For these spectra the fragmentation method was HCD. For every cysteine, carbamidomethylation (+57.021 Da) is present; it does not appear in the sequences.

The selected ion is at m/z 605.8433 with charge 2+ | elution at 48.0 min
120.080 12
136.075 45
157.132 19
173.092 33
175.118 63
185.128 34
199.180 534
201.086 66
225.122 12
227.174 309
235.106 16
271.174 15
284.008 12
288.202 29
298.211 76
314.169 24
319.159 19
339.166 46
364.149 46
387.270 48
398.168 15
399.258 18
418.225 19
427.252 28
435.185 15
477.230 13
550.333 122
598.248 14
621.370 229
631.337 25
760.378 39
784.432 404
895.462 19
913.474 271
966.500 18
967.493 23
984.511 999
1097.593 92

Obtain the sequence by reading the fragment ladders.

Precursor record: m/z 605.8433 | charge 2+ | neutral mass 1209.672 Da.

With water plus a proton (19.018) as the starting point, the y ladder from the C-terminus reads:
y1 175.118: +156.100 = R
y2 288.202: +113.084 = L/I
y3 387.270: +99.068 = V
y4 550.333: +163.063 = Y
y5 621.370: +71.037 = A
y6 784.432: +163.062 = Y
y7 913.474: +129.042 = E
y8 984.511: +71.037 = A
y9 1097.593: +113.082 = L/I
MH+ minus the last y ion: 113.09 = L/I

From a start of one proton (1.007), the b ions read from the N-terminal end:
b2 227.174: +226.167 = perhaps L/I + L/I
b3 298.211: +71.037 = A
b4 427.252: +129.041 = E

The assignment is LLAEYAYVLR, and calculation gives its mass as 1209.676 Da. The mass differences alone cannot distinguish L from I.

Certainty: 0.99
Annotation:
136.075,immonium Y
157.132,int(LA-CO)
173.092,int(AE-CO)
175.118,y1
185.128,int(LA)
199.180,a2
201.086,int(AE)
227.174,b2
235.106,int(YA)
271.174,y2-NH3
288.202,y2
298.211,b3
314.169,int(LAE)
364.149,int(AEY)
387.270,y3
398.168,int(YAY)
399.258,a4
427.252,b4
435.185,int(AEYA)
477.230,int(LAEY)
550.333,y4
621.370,y5
784.432,y6
895.462,y7-H2O
913.474,y7
966.500,y8-H2O
967.493,y8-NH3
984.511,y8
1097.593,y9